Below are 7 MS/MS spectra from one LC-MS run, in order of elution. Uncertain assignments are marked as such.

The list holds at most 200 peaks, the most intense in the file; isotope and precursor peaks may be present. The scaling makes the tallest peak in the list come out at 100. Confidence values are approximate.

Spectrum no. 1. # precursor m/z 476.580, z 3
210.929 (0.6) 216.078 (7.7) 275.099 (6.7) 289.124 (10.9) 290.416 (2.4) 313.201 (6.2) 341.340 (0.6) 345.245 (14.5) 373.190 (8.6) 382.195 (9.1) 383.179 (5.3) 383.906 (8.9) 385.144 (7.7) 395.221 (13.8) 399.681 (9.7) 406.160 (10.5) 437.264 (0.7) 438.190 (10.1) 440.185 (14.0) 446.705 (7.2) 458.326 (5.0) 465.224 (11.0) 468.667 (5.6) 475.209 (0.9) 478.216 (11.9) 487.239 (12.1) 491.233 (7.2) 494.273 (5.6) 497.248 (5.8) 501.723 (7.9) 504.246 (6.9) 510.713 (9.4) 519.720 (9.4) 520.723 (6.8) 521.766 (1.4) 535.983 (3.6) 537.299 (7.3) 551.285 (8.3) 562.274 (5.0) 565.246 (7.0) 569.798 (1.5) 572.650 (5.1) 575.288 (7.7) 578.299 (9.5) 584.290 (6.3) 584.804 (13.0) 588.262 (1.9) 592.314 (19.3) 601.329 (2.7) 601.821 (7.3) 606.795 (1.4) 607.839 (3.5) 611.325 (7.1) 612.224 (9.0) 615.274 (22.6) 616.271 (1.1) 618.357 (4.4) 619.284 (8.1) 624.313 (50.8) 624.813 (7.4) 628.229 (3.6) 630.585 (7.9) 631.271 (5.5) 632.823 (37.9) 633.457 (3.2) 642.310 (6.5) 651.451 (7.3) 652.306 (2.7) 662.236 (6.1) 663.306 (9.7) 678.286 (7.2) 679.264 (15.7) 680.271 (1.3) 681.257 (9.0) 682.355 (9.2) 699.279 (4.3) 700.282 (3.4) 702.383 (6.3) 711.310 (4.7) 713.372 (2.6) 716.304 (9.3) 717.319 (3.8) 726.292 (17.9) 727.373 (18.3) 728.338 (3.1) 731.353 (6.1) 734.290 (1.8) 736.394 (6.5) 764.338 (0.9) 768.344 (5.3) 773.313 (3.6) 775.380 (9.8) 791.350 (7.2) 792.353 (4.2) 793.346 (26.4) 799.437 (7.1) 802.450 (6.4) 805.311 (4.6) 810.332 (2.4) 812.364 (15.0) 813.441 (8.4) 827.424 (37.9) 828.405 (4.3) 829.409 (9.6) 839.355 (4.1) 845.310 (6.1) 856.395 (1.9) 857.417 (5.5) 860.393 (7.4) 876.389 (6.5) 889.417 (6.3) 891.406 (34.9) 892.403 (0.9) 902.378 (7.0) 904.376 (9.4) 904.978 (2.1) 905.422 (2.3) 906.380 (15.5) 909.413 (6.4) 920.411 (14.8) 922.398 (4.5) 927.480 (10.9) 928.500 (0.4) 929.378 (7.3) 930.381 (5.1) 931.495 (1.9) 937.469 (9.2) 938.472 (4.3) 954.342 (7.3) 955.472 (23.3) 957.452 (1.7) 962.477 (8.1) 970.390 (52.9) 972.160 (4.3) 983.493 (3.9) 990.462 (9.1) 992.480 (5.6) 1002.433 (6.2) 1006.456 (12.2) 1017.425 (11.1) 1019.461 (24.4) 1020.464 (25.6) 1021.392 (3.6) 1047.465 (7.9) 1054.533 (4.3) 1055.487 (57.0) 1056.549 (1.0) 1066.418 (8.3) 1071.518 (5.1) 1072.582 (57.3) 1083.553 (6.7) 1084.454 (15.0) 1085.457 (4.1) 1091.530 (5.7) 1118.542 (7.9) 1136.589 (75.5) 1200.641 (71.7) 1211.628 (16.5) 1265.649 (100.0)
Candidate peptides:
  YQNRM(ox)TC(cam)IVVK (confidence 70%)
  other (confidence 30%)
Ion assignments:
275.10: b2-NH3
345.25: y3
458.33: y4
562.27: b4
601.33: y5-NH3
618.36: y5
624.31: y10-NH3++
624.81: y10-NH3++ isotope
632.82: y10++
702.38: y6-NH3
802.45: y7-CH4SO
970.39: b7
1118.54: b9-CH4SO
1136.59: y9

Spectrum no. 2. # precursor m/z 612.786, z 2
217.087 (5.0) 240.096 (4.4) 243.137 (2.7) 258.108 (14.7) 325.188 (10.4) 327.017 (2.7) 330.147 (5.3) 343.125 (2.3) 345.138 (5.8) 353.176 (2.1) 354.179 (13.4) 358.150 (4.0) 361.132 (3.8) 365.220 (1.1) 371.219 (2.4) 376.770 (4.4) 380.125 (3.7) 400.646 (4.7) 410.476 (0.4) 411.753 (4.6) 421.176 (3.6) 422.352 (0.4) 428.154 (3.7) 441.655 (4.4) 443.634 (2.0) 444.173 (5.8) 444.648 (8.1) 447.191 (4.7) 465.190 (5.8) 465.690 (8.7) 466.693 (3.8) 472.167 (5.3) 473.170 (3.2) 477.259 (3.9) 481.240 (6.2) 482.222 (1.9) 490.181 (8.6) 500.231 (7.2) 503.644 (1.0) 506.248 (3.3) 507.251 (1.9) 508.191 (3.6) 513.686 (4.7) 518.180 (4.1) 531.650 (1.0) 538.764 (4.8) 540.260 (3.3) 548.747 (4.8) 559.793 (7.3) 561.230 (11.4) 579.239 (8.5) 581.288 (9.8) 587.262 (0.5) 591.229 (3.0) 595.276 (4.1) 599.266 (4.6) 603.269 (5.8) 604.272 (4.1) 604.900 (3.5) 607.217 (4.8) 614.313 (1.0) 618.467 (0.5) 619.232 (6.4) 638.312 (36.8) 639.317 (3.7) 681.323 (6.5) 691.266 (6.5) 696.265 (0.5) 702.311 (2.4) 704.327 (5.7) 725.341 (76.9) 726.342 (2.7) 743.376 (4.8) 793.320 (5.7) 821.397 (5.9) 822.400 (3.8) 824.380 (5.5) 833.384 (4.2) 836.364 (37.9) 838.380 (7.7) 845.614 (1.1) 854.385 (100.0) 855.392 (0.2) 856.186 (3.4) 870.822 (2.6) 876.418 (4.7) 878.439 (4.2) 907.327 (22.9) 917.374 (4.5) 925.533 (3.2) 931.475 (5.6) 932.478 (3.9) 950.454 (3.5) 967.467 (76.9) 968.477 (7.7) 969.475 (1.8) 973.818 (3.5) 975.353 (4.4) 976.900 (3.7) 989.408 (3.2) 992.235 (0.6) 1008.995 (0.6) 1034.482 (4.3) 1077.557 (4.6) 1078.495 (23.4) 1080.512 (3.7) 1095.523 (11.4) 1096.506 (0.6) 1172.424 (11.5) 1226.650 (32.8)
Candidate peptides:
  EQIESGTDFAK (confidence 99%)
Ion assignments:
240.10: b2-H2O
258.11: b2
353.18: b3-H2O
361.13: internal-SGTD
365.22: y3
482.22: b4-H2O
500.23: b4
581.29: y5
587.26: b5
638.31: y6
639.32: y6 isotope
725.34: y7
726.34: y7 isotope
836.36: y8-H2O
854.39: y8
855.39: y8 isotope
967.47: y9
968.48: y9 isotope
969.48: y9 2nd isotope
989.41: b9-H2O
1078.50: y10-NH3
1095.52: y10

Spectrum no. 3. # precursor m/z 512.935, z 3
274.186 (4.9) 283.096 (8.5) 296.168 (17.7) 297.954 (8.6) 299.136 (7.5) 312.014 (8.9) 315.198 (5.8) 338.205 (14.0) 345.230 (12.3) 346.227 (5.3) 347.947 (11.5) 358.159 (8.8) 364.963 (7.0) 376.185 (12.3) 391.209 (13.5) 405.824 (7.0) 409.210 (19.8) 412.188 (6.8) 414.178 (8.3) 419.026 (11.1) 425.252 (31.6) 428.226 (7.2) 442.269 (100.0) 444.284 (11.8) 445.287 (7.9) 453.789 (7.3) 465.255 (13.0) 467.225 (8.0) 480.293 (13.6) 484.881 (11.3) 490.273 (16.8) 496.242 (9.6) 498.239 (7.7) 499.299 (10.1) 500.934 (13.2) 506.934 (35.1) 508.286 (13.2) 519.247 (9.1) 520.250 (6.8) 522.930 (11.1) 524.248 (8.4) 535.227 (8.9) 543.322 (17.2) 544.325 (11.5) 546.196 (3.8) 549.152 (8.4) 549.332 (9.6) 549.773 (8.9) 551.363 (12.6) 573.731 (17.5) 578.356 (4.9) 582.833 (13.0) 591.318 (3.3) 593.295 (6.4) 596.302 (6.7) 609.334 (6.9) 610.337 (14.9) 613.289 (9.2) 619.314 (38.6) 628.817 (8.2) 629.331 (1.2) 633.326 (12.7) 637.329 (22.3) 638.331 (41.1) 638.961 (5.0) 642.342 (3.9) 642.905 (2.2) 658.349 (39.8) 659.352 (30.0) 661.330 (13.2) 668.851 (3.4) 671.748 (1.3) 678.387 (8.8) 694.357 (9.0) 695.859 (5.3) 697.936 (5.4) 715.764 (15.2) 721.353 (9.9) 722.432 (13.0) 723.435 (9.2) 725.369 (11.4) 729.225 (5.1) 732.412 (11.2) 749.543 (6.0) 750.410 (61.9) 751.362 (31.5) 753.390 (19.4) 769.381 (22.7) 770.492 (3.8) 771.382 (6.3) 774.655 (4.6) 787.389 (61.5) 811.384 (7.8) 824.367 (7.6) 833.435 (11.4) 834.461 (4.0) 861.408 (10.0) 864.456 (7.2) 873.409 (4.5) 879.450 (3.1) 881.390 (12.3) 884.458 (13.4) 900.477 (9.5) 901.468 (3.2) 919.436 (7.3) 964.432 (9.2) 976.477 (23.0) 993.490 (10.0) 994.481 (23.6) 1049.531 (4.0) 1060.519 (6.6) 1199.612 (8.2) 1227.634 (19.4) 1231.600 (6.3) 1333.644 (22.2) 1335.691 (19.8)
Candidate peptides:
  IGHTVELEDTPAVR (confidence 99%)
Ion assignments:
274.19: y2
358.16: internal-LED
391.21: b4-H2O
425.25: y4-NH3
467.23: internal-HTVE
480.29: a5
490.27: b5-H2O
506.93: prec-H2O+++
508.29: b5
543.32: y5
544.33: y5 isotope
609.33: a6
619.31: b6-H2O
637.33: b6
658.35: y6
659.35: y6 isotope
750.41: b7
769.38: y7-H2O
787.39: y7
879.45: b8
900.48: y8
976.48: b9-H2O
994.48: b9

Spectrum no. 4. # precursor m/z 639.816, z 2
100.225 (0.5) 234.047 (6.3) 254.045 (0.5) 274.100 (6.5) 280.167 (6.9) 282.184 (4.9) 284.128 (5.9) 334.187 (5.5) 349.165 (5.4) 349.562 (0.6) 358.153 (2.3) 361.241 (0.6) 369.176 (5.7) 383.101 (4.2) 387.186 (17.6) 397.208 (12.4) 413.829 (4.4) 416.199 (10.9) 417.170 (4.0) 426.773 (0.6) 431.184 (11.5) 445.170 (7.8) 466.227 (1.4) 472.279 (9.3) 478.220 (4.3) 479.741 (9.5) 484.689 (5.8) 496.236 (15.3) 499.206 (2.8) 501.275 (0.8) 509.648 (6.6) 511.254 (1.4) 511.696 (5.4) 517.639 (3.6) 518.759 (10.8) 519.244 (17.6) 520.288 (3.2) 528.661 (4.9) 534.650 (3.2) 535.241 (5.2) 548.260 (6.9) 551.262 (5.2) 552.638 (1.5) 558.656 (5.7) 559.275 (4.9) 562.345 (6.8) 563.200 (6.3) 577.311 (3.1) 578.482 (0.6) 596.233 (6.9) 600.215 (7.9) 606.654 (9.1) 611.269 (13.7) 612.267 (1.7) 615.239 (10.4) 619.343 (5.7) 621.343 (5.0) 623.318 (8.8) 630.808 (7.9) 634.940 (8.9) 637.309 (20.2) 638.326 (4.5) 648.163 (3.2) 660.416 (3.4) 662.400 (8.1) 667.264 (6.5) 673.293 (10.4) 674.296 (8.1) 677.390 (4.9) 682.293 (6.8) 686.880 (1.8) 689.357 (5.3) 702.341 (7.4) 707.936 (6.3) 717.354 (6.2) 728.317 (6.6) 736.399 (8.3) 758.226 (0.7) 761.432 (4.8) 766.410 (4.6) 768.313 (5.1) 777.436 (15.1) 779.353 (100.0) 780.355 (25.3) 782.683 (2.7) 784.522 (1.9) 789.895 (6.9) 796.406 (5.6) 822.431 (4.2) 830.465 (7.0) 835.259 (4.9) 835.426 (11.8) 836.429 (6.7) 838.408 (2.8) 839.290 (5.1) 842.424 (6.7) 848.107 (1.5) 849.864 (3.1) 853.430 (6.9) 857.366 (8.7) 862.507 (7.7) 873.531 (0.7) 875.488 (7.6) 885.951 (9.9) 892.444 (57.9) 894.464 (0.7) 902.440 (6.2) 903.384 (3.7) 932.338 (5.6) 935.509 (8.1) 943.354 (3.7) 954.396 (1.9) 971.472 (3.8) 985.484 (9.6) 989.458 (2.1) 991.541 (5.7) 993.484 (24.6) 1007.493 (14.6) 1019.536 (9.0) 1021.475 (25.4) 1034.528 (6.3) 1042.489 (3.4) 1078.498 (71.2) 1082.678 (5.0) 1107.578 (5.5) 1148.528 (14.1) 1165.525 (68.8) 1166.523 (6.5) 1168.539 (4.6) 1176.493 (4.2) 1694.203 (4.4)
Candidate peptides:
  ISGELPADFSDK (confidence 99%)
Ion assignments:
274.10: internal-SGE
349.17: y3
369.18: b4-H2O
387.19: b4
397.21: internal-GELP
478.22: y4-H2O
496.24: y4
611.27: y5
612.27: y5 isotope
630.81: prec-H2O++
682.29: y6
779.35: y7
780.36: y7 isotope
892.44: y8
1021.48: y9
1078.50: y10
1165.53: y11
1166.52: y11 isotope

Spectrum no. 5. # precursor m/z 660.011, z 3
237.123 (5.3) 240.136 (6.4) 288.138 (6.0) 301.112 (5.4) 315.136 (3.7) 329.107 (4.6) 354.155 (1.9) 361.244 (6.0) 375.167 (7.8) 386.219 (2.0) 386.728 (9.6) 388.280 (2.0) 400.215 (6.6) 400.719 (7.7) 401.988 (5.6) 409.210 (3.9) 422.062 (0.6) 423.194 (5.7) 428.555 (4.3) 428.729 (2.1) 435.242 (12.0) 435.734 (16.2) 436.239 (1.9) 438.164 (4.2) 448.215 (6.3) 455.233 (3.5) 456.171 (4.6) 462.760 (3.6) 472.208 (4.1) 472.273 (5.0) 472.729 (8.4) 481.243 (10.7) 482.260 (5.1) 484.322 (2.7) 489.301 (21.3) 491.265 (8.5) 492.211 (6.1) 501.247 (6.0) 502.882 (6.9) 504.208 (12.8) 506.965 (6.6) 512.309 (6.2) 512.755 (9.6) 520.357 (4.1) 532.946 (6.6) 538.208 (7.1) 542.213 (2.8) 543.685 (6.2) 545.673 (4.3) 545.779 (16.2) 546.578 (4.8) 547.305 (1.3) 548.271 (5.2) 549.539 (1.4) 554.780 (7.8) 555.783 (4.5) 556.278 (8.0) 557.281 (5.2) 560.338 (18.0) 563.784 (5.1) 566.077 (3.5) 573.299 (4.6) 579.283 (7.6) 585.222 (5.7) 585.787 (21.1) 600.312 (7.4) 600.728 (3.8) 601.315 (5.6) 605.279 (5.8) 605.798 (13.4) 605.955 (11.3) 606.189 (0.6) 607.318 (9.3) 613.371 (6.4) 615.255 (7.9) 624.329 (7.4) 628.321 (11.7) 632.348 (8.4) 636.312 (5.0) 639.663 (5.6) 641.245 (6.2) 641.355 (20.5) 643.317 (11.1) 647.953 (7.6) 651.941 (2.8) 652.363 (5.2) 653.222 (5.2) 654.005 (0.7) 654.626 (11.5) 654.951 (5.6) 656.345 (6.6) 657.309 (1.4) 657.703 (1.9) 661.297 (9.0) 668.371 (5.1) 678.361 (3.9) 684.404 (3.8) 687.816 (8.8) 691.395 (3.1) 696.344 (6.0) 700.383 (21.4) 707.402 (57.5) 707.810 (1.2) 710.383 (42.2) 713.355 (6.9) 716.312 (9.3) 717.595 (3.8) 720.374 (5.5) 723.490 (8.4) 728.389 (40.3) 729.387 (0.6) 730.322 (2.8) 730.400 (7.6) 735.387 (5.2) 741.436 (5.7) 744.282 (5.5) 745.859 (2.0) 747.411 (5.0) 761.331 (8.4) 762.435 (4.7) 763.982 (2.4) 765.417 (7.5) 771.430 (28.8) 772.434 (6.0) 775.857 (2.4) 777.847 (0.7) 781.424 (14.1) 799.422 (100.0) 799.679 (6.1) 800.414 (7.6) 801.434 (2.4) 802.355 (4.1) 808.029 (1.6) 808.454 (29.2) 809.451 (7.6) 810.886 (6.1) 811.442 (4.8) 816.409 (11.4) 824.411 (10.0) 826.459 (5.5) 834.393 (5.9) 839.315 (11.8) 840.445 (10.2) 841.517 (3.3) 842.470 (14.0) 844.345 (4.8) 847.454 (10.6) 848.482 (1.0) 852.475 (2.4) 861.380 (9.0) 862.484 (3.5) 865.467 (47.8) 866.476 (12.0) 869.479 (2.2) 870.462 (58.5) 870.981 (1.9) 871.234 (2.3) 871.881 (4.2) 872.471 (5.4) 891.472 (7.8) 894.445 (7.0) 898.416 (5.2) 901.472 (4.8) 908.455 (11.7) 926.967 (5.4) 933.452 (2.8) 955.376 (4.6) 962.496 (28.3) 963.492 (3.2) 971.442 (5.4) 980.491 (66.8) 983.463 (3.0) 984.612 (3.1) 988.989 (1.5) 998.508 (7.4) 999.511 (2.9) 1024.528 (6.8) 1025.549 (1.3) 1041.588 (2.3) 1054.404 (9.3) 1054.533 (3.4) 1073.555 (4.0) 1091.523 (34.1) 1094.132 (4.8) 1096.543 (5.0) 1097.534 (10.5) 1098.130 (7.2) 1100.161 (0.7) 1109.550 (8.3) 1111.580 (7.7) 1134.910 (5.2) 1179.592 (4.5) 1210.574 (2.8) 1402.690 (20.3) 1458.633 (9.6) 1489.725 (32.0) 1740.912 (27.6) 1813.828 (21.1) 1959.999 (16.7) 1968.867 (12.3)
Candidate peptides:
  LRELESAAQDGTFAQLTK (confidence 99%)
Ion assignments:
301.11: internal-QDG
361.24: y3
400.22: b7++
435.73: b8++
436.24: b8++ isotope
448.22: internal-TFAQ
472.27: y4-NH3
484.32: a4
489.30: y4
512.31: b4
545.78: y10-H2O++
548.27: b10-H2O++
554.78: y10++
560.34: y5
585.79: b11++
624.33: b5-NH3
636.31: b12++
641.36: b5
654.01: prec-H2O+++
707.40: y6
710.38: b6-H2O
728.39: b6
729.39: b6 isotope
771.43: a7
772.43: a7 isotope
781.42: b7-H2O
799.42: b7
808.45: y7
809.45: y7 isotope
842.47: a8
847.45: y8-H2O
865.47: y8
866.48: y8 isotope
870.46: b8
962.50: y9-H2O
963.49: y9-H2O isotope
980.49: y9
998.51: b9
999.51: b9 isotope
1091.52: y10-NH3
1179.59: y11
1489.73: b14

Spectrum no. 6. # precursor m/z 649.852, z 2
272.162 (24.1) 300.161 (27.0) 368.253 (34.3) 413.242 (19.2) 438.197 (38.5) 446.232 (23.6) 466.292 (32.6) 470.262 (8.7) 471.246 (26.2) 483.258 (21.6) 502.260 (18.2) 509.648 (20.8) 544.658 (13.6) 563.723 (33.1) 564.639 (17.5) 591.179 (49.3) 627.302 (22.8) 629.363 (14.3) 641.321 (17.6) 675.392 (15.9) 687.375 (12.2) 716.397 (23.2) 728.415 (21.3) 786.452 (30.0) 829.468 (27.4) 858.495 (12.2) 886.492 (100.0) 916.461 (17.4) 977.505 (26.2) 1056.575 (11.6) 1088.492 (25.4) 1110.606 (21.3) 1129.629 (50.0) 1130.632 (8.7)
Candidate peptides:
  GIELGLSGNITPK (confidence 90%)
Ion assignments:
272.16: a3
300.16: b3
413.24: b4
470.26: b5
629.36: y6
716.40: y7
829.47: y8
886.49: y9
1110.61: y11-H2O

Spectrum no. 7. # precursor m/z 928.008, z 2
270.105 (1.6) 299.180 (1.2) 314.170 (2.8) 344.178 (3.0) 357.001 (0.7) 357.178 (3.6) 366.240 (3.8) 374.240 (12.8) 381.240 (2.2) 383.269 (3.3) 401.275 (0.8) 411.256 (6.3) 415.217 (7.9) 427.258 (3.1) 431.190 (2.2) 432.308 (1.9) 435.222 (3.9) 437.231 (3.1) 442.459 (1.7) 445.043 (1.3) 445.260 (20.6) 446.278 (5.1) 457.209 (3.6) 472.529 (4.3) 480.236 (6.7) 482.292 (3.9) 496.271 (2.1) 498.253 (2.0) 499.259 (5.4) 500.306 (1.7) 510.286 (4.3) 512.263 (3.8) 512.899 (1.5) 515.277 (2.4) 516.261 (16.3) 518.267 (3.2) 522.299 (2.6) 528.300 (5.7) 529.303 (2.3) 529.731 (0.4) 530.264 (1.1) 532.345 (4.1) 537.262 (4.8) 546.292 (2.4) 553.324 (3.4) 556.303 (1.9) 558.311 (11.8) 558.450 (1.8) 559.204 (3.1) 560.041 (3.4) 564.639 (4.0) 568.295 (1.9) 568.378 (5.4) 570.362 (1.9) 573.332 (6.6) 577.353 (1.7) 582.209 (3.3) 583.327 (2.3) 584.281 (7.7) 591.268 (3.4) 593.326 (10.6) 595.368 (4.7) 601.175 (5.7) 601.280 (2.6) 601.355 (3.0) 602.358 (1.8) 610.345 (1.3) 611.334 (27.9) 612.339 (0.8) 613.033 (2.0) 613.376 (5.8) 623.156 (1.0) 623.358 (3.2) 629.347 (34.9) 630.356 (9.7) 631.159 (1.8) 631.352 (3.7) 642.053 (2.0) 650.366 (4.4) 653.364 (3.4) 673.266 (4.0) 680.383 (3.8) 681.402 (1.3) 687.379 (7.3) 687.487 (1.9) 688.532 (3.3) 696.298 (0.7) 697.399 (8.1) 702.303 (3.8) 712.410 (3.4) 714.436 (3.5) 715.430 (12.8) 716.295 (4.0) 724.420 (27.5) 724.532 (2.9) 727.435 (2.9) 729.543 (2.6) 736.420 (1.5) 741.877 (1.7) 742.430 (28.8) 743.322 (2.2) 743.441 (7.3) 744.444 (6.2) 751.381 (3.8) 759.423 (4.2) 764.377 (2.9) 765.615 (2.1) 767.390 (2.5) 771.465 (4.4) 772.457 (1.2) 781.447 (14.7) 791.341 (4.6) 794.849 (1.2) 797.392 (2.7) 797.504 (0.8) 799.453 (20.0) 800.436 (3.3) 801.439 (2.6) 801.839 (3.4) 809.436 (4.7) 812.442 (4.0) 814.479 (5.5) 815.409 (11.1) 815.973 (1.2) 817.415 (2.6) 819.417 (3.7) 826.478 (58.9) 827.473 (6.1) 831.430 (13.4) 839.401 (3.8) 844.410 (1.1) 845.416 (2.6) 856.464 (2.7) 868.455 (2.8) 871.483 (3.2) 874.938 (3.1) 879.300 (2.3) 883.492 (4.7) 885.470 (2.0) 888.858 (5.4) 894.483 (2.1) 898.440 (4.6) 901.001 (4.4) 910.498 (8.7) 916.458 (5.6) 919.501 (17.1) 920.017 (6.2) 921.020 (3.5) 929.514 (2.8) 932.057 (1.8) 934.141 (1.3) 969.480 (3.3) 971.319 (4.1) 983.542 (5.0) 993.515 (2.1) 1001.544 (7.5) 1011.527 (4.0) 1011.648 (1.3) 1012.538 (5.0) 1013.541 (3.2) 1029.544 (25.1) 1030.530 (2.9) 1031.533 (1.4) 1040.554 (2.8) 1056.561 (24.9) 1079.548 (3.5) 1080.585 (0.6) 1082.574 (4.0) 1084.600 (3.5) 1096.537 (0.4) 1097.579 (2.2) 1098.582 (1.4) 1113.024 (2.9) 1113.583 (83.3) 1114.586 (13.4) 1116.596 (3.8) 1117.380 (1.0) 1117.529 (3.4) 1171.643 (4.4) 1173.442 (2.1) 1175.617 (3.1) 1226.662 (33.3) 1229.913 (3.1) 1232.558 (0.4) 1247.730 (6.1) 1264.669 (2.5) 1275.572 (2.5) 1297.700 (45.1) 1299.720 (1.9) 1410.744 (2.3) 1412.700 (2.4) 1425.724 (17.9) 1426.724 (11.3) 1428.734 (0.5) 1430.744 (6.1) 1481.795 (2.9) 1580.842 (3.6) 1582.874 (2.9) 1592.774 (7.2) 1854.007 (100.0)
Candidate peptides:
  ITTIEAIGETPVGQAVQK (confidence 99%)
Ion assignments:
314.17: internal-IEA
344.18: internal-TIE
374.24: y3
411.26: b4-H2O
415.22: internal-TIEA
556.30: y5-NH3
558.31: b5
573.33: y5
601.36: a6
602.36: a6 isotope
611.33: b6-H2O
612.34: b6-H2O isotope
629.35: b6
630.36: b6 isotope
714.44: a7
724.42: b7-H2O
742.43: b7
781.45: b8-H2O
799.45: b8
826.48: y8
919.50: prec-NH3++
1001.54: a10
1011.53: b10-H2O
1012.54: b10-H2O isotope
1013.54: b10-H2O 2nd isotope
1029.54: b10
1056.56: y10
1113.58: y11
1114.59: y11 isotope
1226.66: y12
1264.67: b13-H2O
1297.70: y13
1410.74: b14
1580.84: b16

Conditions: Peptides were generated by digestion with trypsin. Instrument used: timsTOF Pro.